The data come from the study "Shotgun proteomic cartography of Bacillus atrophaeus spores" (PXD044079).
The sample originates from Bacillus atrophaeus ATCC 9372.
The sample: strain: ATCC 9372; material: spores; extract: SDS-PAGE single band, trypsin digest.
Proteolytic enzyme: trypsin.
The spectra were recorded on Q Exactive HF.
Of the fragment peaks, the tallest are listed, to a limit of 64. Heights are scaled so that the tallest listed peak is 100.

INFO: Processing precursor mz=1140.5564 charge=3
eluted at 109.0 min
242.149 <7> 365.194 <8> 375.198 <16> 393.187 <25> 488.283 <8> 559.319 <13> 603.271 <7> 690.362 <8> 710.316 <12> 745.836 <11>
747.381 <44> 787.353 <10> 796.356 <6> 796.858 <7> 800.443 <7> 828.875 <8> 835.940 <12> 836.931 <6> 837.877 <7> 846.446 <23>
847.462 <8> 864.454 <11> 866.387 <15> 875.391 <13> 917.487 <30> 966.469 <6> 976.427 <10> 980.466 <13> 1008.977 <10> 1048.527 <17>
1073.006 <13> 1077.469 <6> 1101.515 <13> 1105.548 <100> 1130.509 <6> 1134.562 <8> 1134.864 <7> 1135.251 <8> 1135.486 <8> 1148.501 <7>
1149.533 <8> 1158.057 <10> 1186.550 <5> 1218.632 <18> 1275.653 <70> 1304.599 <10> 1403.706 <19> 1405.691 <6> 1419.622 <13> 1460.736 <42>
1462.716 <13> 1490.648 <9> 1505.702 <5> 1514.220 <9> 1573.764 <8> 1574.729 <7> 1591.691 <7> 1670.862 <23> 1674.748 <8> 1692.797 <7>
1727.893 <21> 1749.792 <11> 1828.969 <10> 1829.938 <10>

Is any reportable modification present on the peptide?
No, none to report.

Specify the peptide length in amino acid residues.
35 residues long.

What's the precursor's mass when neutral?
3418.647 Da, from (m/z − 1.00728) × 3.

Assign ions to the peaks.
375.198	y3
488.283	y4
559.319	y5
690.362	y6
747.381	y7
846.446	y8
917.487	y9
1048.527	y10
1105.548	y11
1218.632	y12
1275.653	y13
1403.706	y14
1460.736	y15
1670.862	y17
835.940	y17 2+
1727.893	y18
864.454	y18 2+
1828.969	y19
1514.220	y31 2+
393.187	b4
976.427	b9
1077.469	b10
1148.501	b11
603.271	b12 2+
1304.599	b13
1419.622	b14
710.316	b14 2+
1490.648	b15
745.836	b15 2+
1591.691	b16
796.356	b16 2+
1749.792	b18
875.391	b18 2+
980.466	b20 2+
1008.977	b21 2+
1073.006	b22 2+
1101.515	b23 2+
1158.057	b24 2+
1186.550	b25 2+
365.194	y7-H2O 2+
1505.702	y31-NH3 2+
1573.764	y32-H2O 2+
1130.509	b11-H2O
787.353	b16-H2O 2+
1674.748	b17-H2O
837.877	b17-H2O 2+
866.387	b18-H2O 2+
1149.533	b24-NH3 2+
1134.562	prec-H2O 3+
1134.864	prec-NH3 3+
796.858	b16 2+ iso1

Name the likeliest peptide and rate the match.
#1 TPGHPEYGHTAGVDATTGPLGQGIGMAVGMAIAER (0.99)